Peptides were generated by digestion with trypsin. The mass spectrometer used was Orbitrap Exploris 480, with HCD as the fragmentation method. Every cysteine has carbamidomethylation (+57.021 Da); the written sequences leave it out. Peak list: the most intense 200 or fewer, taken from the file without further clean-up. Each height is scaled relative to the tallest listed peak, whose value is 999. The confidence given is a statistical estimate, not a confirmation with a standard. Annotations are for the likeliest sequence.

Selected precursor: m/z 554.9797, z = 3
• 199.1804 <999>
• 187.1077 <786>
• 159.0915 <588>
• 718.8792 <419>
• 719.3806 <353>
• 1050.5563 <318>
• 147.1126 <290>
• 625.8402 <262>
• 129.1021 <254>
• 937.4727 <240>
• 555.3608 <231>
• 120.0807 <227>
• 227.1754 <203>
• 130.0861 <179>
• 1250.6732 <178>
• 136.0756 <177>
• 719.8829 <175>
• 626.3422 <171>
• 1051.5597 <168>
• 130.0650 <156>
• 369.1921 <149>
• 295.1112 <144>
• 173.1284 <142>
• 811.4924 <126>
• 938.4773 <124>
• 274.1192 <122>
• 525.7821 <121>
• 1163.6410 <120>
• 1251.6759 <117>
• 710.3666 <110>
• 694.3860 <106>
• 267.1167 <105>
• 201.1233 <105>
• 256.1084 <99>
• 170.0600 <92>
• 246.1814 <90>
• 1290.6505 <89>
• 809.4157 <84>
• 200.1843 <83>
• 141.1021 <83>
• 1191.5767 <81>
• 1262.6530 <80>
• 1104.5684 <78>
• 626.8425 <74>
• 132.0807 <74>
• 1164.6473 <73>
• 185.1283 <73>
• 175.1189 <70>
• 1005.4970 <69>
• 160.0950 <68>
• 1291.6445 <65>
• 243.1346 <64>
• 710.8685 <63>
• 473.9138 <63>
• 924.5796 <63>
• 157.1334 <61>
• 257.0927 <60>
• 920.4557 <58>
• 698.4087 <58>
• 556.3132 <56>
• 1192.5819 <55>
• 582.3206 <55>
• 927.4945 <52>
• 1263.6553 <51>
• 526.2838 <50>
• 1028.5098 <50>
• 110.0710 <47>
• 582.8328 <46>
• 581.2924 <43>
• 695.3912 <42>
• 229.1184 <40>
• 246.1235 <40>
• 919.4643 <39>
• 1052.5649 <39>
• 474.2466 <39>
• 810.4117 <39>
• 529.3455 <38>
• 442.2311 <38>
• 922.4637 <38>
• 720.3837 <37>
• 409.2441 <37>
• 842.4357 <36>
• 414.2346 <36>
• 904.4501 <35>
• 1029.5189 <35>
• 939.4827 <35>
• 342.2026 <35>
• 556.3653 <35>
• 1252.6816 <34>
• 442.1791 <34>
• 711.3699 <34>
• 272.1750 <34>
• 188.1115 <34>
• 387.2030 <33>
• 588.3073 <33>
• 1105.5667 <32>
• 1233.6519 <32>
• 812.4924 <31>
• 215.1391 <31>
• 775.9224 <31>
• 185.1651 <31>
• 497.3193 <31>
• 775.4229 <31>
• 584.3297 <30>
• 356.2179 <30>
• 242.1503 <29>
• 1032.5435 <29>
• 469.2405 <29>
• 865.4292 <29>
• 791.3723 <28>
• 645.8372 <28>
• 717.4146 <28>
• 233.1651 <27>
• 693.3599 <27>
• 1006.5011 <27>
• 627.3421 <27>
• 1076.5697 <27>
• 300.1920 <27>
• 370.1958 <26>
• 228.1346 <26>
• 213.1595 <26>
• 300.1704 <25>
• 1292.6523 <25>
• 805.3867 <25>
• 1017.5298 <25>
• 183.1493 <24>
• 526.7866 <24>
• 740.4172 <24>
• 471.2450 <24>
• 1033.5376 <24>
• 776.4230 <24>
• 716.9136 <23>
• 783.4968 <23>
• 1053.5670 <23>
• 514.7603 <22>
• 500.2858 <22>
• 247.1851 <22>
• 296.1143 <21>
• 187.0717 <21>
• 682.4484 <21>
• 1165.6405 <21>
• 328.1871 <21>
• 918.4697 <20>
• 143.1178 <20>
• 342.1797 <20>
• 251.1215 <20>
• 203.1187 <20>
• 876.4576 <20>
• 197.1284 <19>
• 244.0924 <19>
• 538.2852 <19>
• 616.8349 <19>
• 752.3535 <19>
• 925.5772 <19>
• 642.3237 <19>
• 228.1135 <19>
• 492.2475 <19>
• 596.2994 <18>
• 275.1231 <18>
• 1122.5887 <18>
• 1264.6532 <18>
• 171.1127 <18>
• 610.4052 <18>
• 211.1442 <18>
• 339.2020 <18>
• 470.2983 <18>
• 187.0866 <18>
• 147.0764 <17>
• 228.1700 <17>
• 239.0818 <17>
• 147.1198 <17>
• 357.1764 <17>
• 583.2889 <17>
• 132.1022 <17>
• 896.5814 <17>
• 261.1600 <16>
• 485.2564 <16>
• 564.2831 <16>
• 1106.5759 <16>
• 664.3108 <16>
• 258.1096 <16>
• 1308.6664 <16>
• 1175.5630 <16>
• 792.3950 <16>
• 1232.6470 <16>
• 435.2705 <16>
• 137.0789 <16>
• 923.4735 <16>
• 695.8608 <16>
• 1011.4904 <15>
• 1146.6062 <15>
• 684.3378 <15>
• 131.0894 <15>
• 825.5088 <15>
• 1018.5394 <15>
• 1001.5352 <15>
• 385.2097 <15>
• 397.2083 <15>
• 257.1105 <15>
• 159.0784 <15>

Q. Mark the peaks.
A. 147.1126: y1 +K, 246.1814: y2 +V, 409.2441: y3 +Y, 538.2852: y4 +E, 694.3860: y5 +R, 809.4157: y6 +D, 937.4727: y7 +Q, 469.2405: y7++, 1050.5563: y8 +L, 525.7821: y8++, 1163.6410: y9 +I, 582.3206: y9++, 1250.6732: y10 +S, 625.8402: y10++, 718.8792: y11++ +W, 775.4229: y12++ +I, 227.1754: b2 +LI, 500.2858: b4 +WS, 129.1021: y1-H2O, 130.0861: y1-NH3, 228.1700: y2-H2O, 792.3950: y6-NH3, 919.4643: y7-H2O, 1032.5435: y8-H2O, 1146.6062: y9-NH3, 1233.6519: y10-NH3, 616.8349: y10-H2O++, 710.3666: y11-NH3++, 199.1804: a2, 173.1284: int. SI-CO, 201.1233: int. SI, 242.1503: int. LQ, 244.0924: int. QD, 246.1235: int. WS-CO, 256.1084: int. WS-H2O, 272.1750: int. IW-CO, 274.1192: int. WS, 300.1704: int. IW, 357.1764: int. LQD, 369.1921: int. IWS-H2O, 387.2030: int. IWS, 136.0756: Y immonium, 159.0915: W immonium, 131.0894: y1-NH3 iso1, 137.0789: Y immonium iso1, 160.0950: W immonium iso1, 200.1843: a2 iso1, 247.1851: y2 iso1, 257.1105: int. WS-H2O iso1, 275.1231: int. WS iso1, 370.1958: int. IWS-H2O iso1, 526.2838: y8++ iso1, 526.7866: y8++ iso2, 626.3422: y10++ iso1, 626.8425: y10++ iso2, 627.3421: y10++ iso3, 695.3912: y5 iso1, 710.8685: y11-NH3++ iso1, 711.3699: y11-NH3++ iso2, 719.3806: y11++ iso1, 719.8829: y11++ iso2, 720.3837: y11++ iso3, 775.9224: y12++ iso1, 776.4230: y12++ iso2, 810.4117: y6 iso1, 938.4773: y7 iso1, 939.4827: y7 iso2, 1033.5376: y8-H2O iso1, 1051.5597: y8 iso1, 1052.5649: y8 iso2, 1053.5670: y8 iso3, 1164.6473: y9 iso1, 1165.6405: y9 iso2, 1251.6759: y10 iso1, 1252.6816: y10 iso2

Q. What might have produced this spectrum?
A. LIWSILQDREYVK
Reliability: high